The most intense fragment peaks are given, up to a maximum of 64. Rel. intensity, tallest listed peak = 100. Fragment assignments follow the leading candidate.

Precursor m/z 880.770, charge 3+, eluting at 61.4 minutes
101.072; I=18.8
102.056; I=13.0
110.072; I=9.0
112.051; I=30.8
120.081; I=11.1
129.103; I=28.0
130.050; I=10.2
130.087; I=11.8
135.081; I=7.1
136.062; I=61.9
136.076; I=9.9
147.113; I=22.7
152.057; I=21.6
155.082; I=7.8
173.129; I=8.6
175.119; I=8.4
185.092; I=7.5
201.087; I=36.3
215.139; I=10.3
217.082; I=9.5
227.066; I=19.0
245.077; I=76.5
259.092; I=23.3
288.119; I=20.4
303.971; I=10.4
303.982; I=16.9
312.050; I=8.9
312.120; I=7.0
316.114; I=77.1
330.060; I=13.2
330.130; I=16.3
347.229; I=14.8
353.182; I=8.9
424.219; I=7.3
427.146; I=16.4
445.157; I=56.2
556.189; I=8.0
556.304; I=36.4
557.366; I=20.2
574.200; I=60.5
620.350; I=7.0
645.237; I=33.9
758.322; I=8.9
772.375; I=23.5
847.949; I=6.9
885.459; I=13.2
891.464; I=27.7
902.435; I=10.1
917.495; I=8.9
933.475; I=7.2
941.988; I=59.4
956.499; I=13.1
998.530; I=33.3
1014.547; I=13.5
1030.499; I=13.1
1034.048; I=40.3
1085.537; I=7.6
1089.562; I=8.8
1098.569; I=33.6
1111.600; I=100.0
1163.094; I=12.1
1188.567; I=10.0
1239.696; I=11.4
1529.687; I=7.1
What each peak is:
| m/z | ion |
|---|---|
| 1111.600 | y11 |
| 316.114 | b3 |
| 245.077 | b2 |
| 574.200 | b5 |
| 941.988 | y18^2 |
| 445.157 | b4 |
| 1034.048 | y20^2 |
| 556.304 | y11^2 |
| 201.087 | internal EA |
| 645.237 | b6 |
| 1098.569 | y21^2 |
| 998.530 | y19^2 |
| 129.103 | y1-H2O |
| 891.464 | y17^2 |
| 259.092 | internal EE |
| 147.113 | y1 |
| 288.119 | a3 |
| 557.366 | y5 |
| 227.066 | b2-H2O |
| 427.146 | b4-H2O |
| 330.130 | internal EAE |
| 347.229 | y3 |
| 1014.547 | y10 |
| 102.056 | imm E |
| 1163.094 | y22^2 |
| 130.087 | y1-NH3 |
| 1239.696 | y12 |
| 120.081 | imm F |
| 215.139 | internal IT |
| 217.082 | a2 |
| 110.072 | imm H |
| 917.495 | y9 |
| 758.322 | b7 |
| 1089.562 | y21-H2O^2 |
| 556.189 | b5-H2O |
| 155.082 | internal PG |
| 933.475 | y18-NH3^2 |
| 1529.687 | b14 |
| 620.350 | y12^2 |
| 312.120 | internal EAE-H2O |
| 847.949 | y16^2 |
Proposed peptide: [+27.9949]-SEAEEAITSFNGHKPPGSSEPITVK
Confidence: fairly high
Mods: formylation on the N-terminus; Formula: C114H178N30O42; Monoisotopic mass: 2639.2715 Da; Backbone bonds with an ion: 15 of 24; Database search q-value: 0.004; Protein: ELAV-like protein 1 (Elavl1, P70372); Residues: 158-182; Species: Mus musculus; Precursor neutral mass: 2639.288 Da

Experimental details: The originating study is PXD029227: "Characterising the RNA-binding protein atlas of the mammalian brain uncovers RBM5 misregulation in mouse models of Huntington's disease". The sample under study is from Mus musculus. Sample details: material: brain hemisphere dissociated cells; genotype: wild type (R6/2 littermate); treatment: UV cross-linked (254 nm); extract: oligo(dT) pull-down of RNA-bound peptides; method: Q Exactive HF, C18 nanoLC, DDA. Digestion: trypsin. The experiment used HCD for fragmentation.